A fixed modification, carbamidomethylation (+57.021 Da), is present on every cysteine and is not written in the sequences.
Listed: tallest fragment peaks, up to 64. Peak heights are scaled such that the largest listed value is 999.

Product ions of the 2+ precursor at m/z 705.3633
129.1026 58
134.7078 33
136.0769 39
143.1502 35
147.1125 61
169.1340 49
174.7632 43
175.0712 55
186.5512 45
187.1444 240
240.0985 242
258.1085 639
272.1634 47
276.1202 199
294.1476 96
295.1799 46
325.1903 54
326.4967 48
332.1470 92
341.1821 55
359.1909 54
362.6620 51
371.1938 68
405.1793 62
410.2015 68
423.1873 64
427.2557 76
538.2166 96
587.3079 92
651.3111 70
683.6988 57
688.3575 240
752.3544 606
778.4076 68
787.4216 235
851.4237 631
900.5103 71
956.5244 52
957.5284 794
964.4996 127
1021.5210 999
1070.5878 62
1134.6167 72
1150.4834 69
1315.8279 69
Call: SSTIGLVTLDEM[Oxidation]K
Certainty: 99%
Close rivals: none
Modifications: oxidation on M12
Molecular formula: C59H104N14O23S
Theoretical neutral mass: 1408.7119 Da
Error: +0.1 ppm
Share of listed intensity explained: 71%
Bonds covered: 11 of 12
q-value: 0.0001
Residues whose order the peaks leave open: none
What each peak is:
- 147.11: y1
- 294.15: y2
- 423.19: y3
- 538.22: y4
- 651.31: y5
- 752.35: y6
- 851.42: y7
- 964.50: y8
- 1021.52: y9
- 1134.62: y10
- 175.07: b2
- 276.12: b3
- 129.10: y1-H2O
- 359.19: y3-CH4SO
- 405.18: y3-H2O
- 787.42: y7-CH4SO
- 957.53: y9-CH4SO
- 258.11: b3-H2O
- 371.19: b4-H2O

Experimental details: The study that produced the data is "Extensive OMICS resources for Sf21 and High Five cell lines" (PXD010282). The study covers Spodoptera frugiperda and Trichoplusia ni. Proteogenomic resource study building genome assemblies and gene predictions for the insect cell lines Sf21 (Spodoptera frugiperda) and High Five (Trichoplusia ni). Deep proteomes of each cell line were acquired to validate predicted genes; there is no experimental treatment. The sample: strain: High Five; material: cells; extract: tryptic peptides, high pH reversed-phase prefractionated; method: MaxQuant Andromeda peak list, HCD FTMS. Proteins were cut into peptides with trypsin. Charge deconvolution was applied to those fragments whose charge was readable.